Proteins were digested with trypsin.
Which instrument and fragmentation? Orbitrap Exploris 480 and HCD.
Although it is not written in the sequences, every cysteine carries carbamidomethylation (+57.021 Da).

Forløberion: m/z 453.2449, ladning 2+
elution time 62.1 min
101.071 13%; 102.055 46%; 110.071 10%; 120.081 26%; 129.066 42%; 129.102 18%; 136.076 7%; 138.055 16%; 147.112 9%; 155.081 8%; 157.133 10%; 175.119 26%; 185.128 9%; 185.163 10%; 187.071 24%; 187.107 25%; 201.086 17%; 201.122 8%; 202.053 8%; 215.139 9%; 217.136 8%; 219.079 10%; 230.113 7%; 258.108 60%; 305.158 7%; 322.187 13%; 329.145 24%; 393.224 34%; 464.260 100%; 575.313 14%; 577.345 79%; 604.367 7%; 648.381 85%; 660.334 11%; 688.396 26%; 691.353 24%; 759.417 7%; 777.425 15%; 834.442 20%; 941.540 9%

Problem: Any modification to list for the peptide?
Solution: Nope.

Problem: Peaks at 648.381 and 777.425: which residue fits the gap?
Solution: The residue mass of glutamate (E) is 129.043, which matches the gap of 129.044.

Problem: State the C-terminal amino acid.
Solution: R (arginine).

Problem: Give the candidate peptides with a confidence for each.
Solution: AGEALAAFR (prob. 99%)

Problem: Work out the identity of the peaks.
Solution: 101.071 a2+ | 102.055 imm E | 120.081 imm F | 129.066 b2+ | 157.133 internal-AL-CO | 175.119 y1+ | 185.128 internal-AL | 187.071 internal-GE | 201.086 internal-EA | 230.113 a3+ | 258.108 b3+ | 305.158 y2-NH3+ | 322.187 y2+ | 329.145 b4+ | 393.224 y3+ | 464.260 y4+ | 577.345 y5+ | 648.381 y6+ | 759.417 y7-H2O+ | 777.425 y7+ | 834.442 y8+

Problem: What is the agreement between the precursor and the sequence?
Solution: Calc. m/z 453.2456, error -1.6 ppm.

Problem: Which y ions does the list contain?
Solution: y1, y2, y3, y4, y5, y6, y7 and y8.